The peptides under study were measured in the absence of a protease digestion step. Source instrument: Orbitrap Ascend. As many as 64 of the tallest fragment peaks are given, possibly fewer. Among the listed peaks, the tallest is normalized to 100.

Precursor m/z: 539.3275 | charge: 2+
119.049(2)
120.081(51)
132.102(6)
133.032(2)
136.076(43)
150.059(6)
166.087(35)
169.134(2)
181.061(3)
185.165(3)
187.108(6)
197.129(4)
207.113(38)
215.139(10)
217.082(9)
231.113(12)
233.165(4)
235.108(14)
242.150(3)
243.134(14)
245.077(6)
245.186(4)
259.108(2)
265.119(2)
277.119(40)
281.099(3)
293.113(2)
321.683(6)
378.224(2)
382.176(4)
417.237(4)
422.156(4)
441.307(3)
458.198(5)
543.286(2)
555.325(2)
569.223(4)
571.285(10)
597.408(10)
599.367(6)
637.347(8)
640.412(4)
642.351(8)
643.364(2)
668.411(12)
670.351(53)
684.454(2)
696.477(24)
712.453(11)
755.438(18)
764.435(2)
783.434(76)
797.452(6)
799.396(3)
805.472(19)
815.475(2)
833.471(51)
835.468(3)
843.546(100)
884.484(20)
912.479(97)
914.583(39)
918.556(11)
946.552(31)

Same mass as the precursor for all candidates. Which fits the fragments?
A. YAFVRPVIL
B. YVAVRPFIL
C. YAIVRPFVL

The peptide is YAFVRPVIL (A). Count of matched b and y ions: 13 for A, 6 for B and 5 for C.

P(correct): 99%
Assignments: y7 = 843.546, immonium F = 120.081, b7 = 833.471, immonium Y = 136.076, y8 = 914.583, a2 = 207.113, b8 = 946.552, y6 = 696.477, a7 = 805.472, b2 = 235.108, a8 = 918.556, y5 = 597.408, b5 = 637.347, y1 = 132.102, b7^2+ = 417.237, y2 = 245.186, internal PV = 197.129, b3 = 382.176, y4 = 441.307, internal PV-CO = 169.134